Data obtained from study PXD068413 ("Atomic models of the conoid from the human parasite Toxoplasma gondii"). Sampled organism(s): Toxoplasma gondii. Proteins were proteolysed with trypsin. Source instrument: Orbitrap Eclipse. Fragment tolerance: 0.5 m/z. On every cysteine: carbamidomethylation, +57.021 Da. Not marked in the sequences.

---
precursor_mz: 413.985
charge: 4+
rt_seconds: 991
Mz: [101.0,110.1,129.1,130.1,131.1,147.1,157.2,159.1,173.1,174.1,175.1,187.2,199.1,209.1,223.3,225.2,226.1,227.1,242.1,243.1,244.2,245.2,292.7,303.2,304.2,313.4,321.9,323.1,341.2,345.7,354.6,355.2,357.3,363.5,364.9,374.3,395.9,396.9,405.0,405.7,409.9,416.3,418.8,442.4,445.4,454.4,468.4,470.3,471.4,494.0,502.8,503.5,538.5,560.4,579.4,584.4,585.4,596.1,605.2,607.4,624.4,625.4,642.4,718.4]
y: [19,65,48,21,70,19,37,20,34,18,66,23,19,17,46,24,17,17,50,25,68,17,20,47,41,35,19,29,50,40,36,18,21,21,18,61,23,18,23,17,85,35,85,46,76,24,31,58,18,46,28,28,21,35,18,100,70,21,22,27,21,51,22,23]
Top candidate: RSLLHTQVSADAAKR
Estimated probability: 0.99
Monoisotopic mass: 1651.9118 Da; Bond coverage: 11 of 14; Residues the ladder does not order: R1-S2, T6-Q7, S9-A10
Identified fragments:
H immonium 110.1
a1 129.1
y1 175.1
b2 244.2
y2 303.2
b3 357.3
y3 374.3
b7++ 418.8
y4 445.4
b8++ 468.4
b4 470.3
b4 isotope 471.4
b10-H2O++ 538.5
y5 560.4
a5 579.4
b11++ 605.2
b5 607.4
y7 718.4